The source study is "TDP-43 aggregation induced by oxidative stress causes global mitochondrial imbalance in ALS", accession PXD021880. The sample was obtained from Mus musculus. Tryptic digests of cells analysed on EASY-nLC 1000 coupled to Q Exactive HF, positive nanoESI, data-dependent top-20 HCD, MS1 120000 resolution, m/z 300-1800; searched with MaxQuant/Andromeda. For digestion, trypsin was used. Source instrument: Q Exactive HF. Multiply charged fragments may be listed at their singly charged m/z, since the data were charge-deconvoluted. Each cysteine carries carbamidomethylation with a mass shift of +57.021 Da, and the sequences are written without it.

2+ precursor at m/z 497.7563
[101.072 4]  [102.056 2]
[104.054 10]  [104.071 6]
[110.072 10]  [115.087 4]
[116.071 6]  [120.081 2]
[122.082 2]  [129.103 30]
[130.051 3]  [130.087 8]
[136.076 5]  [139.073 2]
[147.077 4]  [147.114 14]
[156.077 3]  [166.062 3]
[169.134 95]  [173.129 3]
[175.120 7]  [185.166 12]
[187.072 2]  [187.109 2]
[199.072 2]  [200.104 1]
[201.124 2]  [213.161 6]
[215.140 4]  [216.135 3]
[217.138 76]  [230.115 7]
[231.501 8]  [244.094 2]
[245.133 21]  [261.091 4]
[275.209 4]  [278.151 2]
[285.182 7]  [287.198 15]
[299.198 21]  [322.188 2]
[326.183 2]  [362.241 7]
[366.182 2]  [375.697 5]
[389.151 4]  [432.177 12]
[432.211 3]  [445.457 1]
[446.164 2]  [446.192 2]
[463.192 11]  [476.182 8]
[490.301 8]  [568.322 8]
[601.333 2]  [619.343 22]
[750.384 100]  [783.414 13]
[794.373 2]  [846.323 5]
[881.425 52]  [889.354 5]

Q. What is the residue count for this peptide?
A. Residues: 8.

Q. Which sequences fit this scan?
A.
* LMMEQSKK	99%

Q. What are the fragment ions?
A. 147.114 [y1], 275.209 [y2], 362.241 [y3], 490.301 [y4], 619.343 [y5], 750.384 [y6], 375.697 [y6^2], 881.425 [y7], 245.133 [b2], 129.103 [y1-H2O], 130.087 [y1-NH3], 601.333 [y5-H2O], 432.211 [y7-H2O^2], 217.138 [a2], 216.135 [int SK], 261.091 [int ME], 389.151 [int MEQ], 476.182 [int MEQS], 101.072 [Imm-Q], 102.056 [Imm-E], 104.054 [Imm-M]